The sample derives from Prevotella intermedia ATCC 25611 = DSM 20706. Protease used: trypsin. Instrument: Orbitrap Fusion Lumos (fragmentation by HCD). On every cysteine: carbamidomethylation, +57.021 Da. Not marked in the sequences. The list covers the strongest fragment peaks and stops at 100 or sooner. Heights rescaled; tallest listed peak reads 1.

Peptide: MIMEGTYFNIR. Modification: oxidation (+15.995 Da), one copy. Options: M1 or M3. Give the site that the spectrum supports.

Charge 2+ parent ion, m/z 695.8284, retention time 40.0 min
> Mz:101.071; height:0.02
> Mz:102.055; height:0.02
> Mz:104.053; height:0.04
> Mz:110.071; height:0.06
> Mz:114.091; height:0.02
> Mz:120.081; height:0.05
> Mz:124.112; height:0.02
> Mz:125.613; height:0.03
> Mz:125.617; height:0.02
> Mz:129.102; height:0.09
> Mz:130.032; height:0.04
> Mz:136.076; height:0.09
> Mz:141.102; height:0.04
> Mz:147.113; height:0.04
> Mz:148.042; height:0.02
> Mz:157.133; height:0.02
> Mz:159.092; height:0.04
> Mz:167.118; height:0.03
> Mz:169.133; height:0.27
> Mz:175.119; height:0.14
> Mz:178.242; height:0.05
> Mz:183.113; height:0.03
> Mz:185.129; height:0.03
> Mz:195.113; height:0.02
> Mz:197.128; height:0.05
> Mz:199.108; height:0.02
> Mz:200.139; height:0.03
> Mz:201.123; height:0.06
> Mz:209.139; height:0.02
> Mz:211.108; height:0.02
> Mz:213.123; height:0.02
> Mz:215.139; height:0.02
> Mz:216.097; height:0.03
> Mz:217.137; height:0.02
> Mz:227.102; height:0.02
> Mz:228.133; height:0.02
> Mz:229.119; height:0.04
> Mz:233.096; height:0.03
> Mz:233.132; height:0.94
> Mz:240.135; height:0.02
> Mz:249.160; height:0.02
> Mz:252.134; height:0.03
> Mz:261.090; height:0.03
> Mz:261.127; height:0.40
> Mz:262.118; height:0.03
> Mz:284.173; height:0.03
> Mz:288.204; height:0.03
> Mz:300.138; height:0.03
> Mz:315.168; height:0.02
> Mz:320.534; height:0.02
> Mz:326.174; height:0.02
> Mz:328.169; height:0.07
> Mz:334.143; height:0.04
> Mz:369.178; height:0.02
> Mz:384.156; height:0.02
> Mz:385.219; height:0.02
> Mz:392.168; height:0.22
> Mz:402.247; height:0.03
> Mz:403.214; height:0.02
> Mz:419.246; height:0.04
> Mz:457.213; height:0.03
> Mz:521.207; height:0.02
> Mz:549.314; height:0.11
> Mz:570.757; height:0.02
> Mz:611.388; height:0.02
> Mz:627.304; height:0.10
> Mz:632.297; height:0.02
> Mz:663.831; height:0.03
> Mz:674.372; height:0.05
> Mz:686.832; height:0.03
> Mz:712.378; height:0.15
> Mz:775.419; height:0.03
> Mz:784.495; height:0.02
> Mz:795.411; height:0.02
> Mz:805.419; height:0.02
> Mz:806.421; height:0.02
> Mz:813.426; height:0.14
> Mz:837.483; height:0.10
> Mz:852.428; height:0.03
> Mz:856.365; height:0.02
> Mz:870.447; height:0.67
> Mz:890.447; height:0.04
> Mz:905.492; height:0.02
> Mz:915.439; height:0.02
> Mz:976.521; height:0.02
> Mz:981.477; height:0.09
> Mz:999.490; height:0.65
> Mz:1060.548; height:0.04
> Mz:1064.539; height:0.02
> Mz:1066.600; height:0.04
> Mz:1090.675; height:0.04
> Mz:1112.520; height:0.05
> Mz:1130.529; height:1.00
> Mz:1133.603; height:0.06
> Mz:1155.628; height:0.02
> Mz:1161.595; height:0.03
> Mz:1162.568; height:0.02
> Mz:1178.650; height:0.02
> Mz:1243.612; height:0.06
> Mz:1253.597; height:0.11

The answer is M1, corresponding to M[Oxidation]IMEGTYFNIR. Ion(s) b2 at 261.127, y9 at 1130.529 and y10 at 1243.612: match for M1, no match for M3.

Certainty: 0.99
Assigned peaks: y9 at 1130.529; a2 at 233.132; y7 at 870.447; y8 at 999.490; b2 at 261.127; b3 at 392.168; y5 at 712.378; y1 at 175.119; y6 at 813.426; y4 at 549.314; y8-H2O at 981.477; immonium Y at 136.076; b3-CH4SO at 328.169; y10 at 1243.612; y9-H2O at 1112.520; immonium F at 120.081; b2-CH4SO at 197.128; immonium M at 104.053; int. ME at 261.090; y3 at 402.247; y2 at 288.204; p-CH4SO++ at 663.831; int. FN at 262.118; b4-CH4SO at 457.213; int. NI-CO at 200.139; int. ME-CO at 233.096; y3-NH3 at 385.219; b4 at 521.207; int. NI at 228.133; y6-H2O at 795.411; immonium E at 102.055